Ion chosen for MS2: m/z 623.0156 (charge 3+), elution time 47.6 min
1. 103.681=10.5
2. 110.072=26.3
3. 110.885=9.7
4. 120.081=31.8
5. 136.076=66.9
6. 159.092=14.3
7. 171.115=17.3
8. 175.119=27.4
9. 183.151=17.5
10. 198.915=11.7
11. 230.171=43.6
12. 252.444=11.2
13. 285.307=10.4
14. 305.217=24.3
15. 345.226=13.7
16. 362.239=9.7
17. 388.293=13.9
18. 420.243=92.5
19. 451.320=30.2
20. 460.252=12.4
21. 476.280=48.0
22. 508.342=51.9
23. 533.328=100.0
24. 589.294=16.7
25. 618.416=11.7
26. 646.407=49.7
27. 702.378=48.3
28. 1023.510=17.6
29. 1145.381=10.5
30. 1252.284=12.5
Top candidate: [+304.2071]-DLIPTGTYIEDVAR
Certainty: probable
Other contenders: none in contention
Calculated mass: 1866.0059 Da
Error: +10.2 ppm
Cleavages seen: 9 of 13
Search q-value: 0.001
From protein: Interleukin-1 receptor accessory protein-like 1 (Il1rapl1, B1ASU0)
Fragment matches: 136.076 = imm Y | 171.115 = int VA | 175.119 = y1 | 305.217 = tag ion | 345.226 = y3 | 420.243 = b1 | 460.252 = y4 | 533.328 = b2 | 589.294 = y5 | 618.416 = a3 | 646.407 = b3 | 702.378 = y6 | 1023.510 = y9

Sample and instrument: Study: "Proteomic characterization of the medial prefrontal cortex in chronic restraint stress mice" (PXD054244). Organism(s): Mus musculus. Conditions of this sample: material: medial prefrontal cortex. The proteins were cleaved with trypsin. Acquisition instrument: Orbitrap Fusion Lumos.